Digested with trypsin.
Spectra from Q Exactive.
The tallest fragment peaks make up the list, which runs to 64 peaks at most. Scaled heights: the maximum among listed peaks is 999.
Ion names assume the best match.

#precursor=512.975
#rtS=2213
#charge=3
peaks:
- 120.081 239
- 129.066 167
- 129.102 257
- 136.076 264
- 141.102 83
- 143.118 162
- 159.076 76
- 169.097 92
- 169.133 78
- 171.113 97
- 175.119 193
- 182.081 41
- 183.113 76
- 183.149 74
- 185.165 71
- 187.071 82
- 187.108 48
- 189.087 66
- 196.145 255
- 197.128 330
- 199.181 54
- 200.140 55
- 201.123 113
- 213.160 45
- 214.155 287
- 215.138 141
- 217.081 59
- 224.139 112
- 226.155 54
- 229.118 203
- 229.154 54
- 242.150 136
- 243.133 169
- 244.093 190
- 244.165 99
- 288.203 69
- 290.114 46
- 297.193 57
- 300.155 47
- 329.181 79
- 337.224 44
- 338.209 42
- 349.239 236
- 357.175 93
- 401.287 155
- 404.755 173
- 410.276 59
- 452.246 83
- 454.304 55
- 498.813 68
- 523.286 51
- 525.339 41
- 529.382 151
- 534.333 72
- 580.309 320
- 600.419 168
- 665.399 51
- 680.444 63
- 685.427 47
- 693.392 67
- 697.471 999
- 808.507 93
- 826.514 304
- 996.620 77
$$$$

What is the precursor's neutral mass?
Neutral mass = 3 × (m/z − 1.00728) = 1535.903 Da.

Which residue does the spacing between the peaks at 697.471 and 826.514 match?
A gap of 129.043 fits glutamate (E), residue mass 129.043.

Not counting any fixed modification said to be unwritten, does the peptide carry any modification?
Negative.

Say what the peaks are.
y1 +R (175.119), y2 +I (288.203), y3 +L (401.287), y4 +K (529.382), y5 +A (600.419), y6 +P (697.471), y6++ (349.239), y7 +E (826.514), y9 +GI (996.620), y9++ (498.813), y10++ +A (534.333), b2 +QI (242.150), y6-NH3 (680.444), y7-H2O (808.507), y7-H2O++ (404.755), b2-H2O (224.139), b3-H2O (337.224), b3-NH3 (338.209), b4-H2O (452.246), b5-H2O (523.286), b6-H2O (580.309), b7-H2O (693.392), a2 (214.155), internal-AG (129.066), internal-PA-CO (141.102), internal-GI-CO (143.118), internal-DA-CO (159.076), internal-PA (169.097), internal-GI (171.113), internal-DA (187.071), internal-AK (200.140), internal-LD-CO (201.123), internal-IE-CO (215.138), internal-LD (229.118), internal-IE (243.133), internal-DAG (244.093), internal-PAK (297.193), internal-LDA (300.155), internal-LDAG (357.175), internal-PAKL (410.276)

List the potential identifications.
QILDAGIEPAKLIR
Confidence: 0.99
Lower-ranked matches: -

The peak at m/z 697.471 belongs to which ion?
Assignment for m/z 697.471: y6, i.e. the last 6 residues (PAKLIR), charge 1+.